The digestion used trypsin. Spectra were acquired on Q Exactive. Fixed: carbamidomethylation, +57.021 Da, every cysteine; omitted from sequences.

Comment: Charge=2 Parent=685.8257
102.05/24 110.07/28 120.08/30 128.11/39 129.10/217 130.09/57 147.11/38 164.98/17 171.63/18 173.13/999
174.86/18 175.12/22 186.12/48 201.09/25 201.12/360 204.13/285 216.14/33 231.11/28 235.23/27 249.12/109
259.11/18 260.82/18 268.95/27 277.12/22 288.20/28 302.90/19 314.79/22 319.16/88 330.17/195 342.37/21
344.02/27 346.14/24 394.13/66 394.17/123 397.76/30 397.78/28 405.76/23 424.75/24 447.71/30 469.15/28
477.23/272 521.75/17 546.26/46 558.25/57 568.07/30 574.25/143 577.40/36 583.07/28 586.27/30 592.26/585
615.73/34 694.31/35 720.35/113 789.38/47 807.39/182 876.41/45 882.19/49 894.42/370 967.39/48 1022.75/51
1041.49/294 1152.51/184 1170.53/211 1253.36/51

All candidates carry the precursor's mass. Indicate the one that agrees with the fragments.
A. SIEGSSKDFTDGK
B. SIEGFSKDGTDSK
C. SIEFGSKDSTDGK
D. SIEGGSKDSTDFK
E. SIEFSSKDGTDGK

Which one? E, SIEFSSKDGTDGK.

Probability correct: 99%
Annotation: 147.11 [y1]; 204.13 [y2]; 319.16 [y3]; 592.26 [y6]; 720.35 [y7]; 807.39 [y8]; 1041.49 [y10]; 1170.53 [y11]; 201.12 [b2]; 330.17 [b3]; 477.23 [b4]; 894.42 [b8]; 447.71 [b8++]; 129.10 [y1-H2O]; 130.09 [y1-NH3]; 186.12 [y2-H2O]; 574.25 [y6-H2O]; 789.38 [y8-H2O]; 1152.51 [y11-H2O]; 546.26 [b5-H2O]; 876.41 [b8-H2O]; 173.13 [a2]; 216.14 [SK internal]; 249.12 [EF-CO internal]; 259.11 [EF-H2O internal]; 277.12 [EF internal]; 102.05 [E immonium]; 120.08 [F immonium]